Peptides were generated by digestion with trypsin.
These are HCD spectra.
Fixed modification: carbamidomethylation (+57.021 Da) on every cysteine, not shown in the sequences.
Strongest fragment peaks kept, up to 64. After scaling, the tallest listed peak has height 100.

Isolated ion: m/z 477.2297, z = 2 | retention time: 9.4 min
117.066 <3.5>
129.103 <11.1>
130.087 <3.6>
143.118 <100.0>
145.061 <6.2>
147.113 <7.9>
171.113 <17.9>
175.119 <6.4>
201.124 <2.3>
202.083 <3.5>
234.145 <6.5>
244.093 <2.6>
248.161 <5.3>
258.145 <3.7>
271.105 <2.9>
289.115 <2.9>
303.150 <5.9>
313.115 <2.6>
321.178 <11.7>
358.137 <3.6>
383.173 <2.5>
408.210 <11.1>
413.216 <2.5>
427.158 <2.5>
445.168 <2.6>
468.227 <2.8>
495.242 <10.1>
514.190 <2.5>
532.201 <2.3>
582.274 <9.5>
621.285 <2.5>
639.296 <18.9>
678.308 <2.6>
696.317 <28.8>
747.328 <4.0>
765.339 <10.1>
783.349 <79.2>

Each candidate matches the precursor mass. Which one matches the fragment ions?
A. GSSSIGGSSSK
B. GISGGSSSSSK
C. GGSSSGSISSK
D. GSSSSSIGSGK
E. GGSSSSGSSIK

B; GISGGSSSSSK. Matched fragment ions of the b and y series: 5 for A, 11 for B, 5 for C, 2 for D and 3 for E.

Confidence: 99%
Explained peaks: 143.12 (a2), 783.35 (y9), 696.32 (y8), 639.30 (y7), 171.11 (b2), 321.18 (y3), 129.10 (y1-H2O), 408.21 (y4), 495.24 (y5), 765.34 (y9-H2O), 582.27 (y6), 147.11 (y1), 234.15 (y2), 145.06 (int. SG), 258.15 (b3), 130.09 (y1-NH3), 202.08 (int. SGG), 117.07 (int. SG-CO), 289.12 (int. SGGS), 468.23 (parent-H2O^2+), 678.31 (y8-H2O), 621.29 (y7-H2O), 383.17 (y9-H2O^2+), 201.12 (int. IS)